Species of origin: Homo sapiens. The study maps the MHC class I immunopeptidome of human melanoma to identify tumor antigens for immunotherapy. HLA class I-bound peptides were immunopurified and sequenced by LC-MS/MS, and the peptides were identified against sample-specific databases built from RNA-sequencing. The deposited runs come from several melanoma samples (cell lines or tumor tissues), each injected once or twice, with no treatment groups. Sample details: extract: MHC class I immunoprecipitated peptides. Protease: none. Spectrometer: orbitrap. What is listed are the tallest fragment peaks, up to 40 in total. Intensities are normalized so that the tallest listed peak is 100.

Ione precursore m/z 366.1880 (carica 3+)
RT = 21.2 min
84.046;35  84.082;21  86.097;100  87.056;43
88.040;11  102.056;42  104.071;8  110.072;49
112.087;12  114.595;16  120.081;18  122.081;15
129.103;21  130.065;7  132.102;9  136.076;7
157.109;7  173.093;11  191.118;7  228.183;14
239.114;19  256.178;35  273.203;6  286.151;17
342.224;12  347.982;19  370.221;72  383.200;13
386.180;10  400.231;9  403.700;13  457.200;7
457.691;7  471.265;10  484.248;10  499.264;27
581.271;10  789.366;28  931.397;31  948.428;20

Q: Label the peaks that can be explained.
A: y1 at 132.102, y4 at 484.248, b2 at 256.178, b3 at 370.221, b4 at 499.264, y5-NH3 at 581.271, b8-NH3 at 948.428, a2 at 228.183, a3 at 342.224, a4 at 471.265, internal-TH at 239.114, immonium E-H2O at 84.046, immonium L/I at 86.097, immonium N at 87.056, immonium E at 102.056, immonium H at 110.072, immonium R-NH3 at 112.087

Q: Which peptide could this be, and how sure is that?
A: RVNENTHNL (99%)

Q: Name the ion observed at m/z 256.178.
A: m/z 256.178 = b2; the first 2 residues (RV), charge 1+.